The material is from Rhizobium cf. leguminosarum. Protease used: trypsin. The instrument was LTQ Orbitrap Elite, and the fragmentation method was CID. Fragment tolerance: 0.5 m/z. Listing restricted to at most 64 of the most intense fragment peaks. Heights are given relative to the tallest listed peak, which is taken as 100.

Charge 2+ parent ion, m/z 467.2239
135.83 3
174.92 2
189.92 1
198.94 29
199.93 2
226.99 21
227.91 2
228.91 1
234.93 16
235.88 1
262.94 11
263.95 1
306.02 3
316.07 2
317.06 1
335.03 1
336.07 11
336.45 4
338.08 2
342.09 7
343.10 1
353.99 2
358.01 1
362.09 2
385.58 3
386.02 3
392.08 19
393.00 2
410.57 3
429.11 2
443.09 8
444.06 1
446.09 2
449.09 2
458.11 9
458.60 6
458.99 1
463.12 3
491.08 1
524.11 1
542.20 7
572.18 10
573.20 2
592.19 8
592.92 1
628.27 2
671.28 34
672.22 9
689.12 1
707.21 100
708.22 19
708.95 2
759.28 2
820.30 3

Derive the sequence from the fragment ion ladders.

The uncharged mass of the precursor at m/z 467.2239 (2+) is 932.433 Da.

Take water plus a proton (19.018) as the start and read the y series from the C-terminus:
y? 392.08: +373.06 = an unresolved gap
y? 463.12: +71.04 = A
y? 592.19: +129.07 = E
y? 707.21: +115.02 = D
y? 820.30: +113.09 = L/I
What remains between the final y ion and the whole peptide (MH+)? 113.14 = L/I

The b-ion series, read from the N-terminus, with a start of 1.007 (one proton):
b2 226.99: +225.98 = a gap that may be E + P, or L/I + L/I (this step gives no order)
b3 342.09: +115.10 = D
b5 542.20: +200.11 = a gap that may be A + E, or L/I + S, or T + V (this step gives no order)
Mass difference, last b ion to MH+ minus H2O: 373.23 = an unresolved gap

Together the steps give LLDEA{373.06}, with each open stretch written as its mass. L stands for leucine or isoleucine, which have the same mass.

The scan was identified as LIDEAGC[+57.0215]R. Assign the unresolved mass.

The gap of 373.06 is GC[+57.0215]R, calculated 373.153.
Its calculated mass is 932.439 Da, and the precursor gives 932.433.

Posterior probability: 99%
What each peak is: 392.08: y3+, 463.12: y4+, 592.19: y5+, 707.21: y6+, 820.30: y7+, 410.57: y7++, 226.99: b2+, 342.09: b3+, 542.20: b5+, 443.09: a4+, 458.11: p-H2O++, 393.00: y3+ isotope, 708.22: y6+ isotope